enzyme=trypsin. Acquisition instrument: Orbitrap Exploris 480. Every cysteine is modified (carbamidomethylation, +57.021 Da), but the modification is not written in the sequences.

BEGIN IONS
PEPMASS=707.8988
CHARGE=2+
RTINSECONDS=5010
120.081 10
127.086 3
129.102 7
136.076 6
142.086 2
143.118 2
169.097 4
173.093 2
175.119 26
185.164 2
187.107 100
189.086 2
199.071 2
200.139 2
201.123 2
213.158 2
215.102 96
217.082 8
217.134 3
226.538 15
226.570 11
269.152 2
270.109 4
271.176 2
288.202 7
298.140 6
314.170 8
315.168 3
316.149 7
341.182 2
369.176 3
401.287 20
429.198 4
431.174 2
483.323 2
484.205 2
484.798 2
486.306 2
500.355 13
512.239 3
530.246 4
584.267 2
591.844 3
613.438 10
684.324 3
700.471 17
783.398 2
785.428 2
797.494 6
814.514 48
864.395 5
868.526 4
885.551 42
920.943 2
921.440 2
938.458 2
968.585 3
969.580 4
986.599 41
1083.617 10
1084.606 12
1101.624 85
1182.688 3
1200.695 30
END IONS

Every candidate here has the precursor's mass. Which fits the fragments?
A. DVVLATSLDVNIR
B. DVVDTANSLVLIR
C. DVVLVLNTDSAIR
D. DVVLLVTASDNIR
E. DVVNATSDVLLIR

DVVDTANSLVLIR, candidate B. Number of matched b and y ions: 6 for A, 15 for B, 6 for C, 6 for D and 8 for E.

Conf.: high, 99%
What each peak is: 173.093: internal TA; 175.119: y(1); 185.164: internal LV-CO; 187.107: a(2); 189.086: internal DT-CO; 199.071: internal DT-H2O; 201.123: internal SL; 213.158: internal LV; 215.102: b(2); 217.082: internal DT; 271.176: y(2)-NH3; 288.202: y(2); 298.140: internal VDT-H2O; 314.170: b(3); 315.168: internal NSL; 316.149: internal VDT; 401.287: y(3); 429.198: b(4); 484.798: y(9)-H2O^2; 500.355: y(4); 512.239: b(5)-H2O; 530.246: b(5); 591.844: y(11)-H2O^2; 613.438: y(5); 700.471: y(6); 797.494: y(7)-NH3; 814.514: y(7); 868.526: y(8)-NH3; 885.551: y(8); 968.585: y(9)-H2O; 969.580: y(9)-NH3; 986.599: y(9); 1083.617: y(10)-H2O; 1084.606: y(10)-NH3; 1101.624: y(10); 1182.688: y(11)-H2O; 1200.695: y(11)